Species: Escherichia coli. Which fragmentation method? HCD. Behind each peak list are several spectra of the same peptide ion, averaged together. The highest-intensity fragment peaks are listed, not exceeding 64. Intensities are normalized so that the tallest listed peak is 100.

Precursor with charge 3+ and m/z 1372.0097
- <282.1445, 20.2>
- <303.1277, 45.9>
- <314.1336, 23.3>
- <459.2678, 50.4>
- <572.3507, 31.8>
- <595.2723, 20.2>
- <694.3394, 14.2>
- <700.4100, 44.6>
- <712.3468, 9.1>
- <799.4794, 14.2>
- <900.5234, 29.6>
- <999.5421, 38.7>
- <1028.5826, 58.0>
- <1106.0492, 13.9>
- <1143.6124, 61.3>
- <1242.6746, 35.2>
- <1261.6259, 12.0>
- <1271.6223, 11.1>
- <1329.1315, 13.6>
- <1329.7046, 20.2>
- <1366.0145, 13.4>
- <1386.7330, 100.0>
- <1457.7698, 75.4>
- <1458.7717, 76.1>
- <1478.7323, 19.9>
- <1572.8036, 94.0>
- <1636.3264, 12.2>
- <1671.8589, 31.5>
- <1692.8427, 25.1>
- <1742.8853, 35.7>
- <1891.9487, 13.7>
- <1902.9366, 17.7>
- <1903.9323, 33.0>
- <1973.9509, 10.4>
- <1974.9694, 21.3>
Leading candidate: ETTPTTVNGGTVHFKGEVVN[Deamidated]AAC[Carbamidomethyl]AVDAGSVDQTVQLGQVR
Certainty: tentative, 50%
Close rivals: ETTPTTVN[Deamidated]GGTVHFKGEVVNAAC[Carbamidomethyl]AVDAGSVDQTVQLGQVR (tentative, 40%)
The site of the modification is ambiguous.
Matched peaks (best match): 459.2678 is y4, 572.3507 is y5, 700.4100 is y6, 799.4794 is y7, 900.5234 is y8, 1028.5826 is y9, 1143.6124 is y10, 1242.6746 is y11, 1329.7046 is y12, 1386.7330 is y13, 1457.7698 is y14, 1572.8036 is y15, 1671.8589 is y16, 1742.8853 is y17, 1902.9366 is y18, 1973.9509 is y19, 1478.7323 is y28++, 1692.8427 is y33++, 1891.9487 is y37++, 1261.6259 is y37+++, 1271.6223 is b25++, 1329.1315 is b26++, 314.1336 is b3-H2O, 712.3468 is b7-H2O, 1366.0145 is prec-H2O+++, 1458.7717 is y14 isotope, 1903.9323 is y18 isotope, 1974.9694 is y19 isotope